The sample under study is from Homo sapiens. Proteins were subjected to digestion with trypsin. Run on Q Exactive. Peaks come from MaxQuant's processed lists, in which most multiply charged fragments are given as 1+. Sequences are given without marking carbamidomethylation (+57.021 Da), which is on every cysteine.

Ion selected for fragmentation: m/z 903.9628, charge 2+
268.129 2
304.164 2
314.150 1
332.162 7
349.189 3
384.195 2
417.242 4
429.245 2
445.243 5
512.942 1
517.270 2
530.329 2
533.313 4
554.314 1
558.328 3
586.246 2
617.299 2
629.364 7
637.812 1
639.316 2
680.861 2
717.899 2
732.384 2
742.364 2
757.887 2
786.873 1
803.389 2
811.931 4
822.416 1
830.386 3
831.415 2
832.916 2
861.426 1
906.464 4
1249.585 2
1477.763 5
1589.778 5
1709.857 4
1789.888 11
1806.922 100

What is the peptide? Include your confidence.
PSFLIACNKQDIAMAK
Match probability: 99%

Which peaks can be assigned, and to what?
304.164 -> a3, 314.150 -> b3-H2O, 332.162 -> b3, 349.189 -> y3, 445.243 -> b4, 530.329 -> a5, 533.313 -> y5, 558.328 -> b5, 629.364 -> b6, 637.812 -> b11^2, 786.873 -> b14-NH3^2, 811.931 -> y14^2, 1249.585 -> y11, 1589.778 -> b14, 1709.857 -> y15, 1806.922 -> prec

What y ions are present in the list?
y3, y5, y11, y14 and y15.

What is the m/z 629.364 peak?
The ion at m/z 629.364 is b6, corresponding to the first 6 residues (PSFLIA), charge 1+.

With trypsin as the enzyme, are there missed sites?
The count is 1, after K9.

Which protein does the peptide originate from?
Signal recognition particle receptor subunit beta (SRPRB, Q9Y5M8), residues 173 to 188.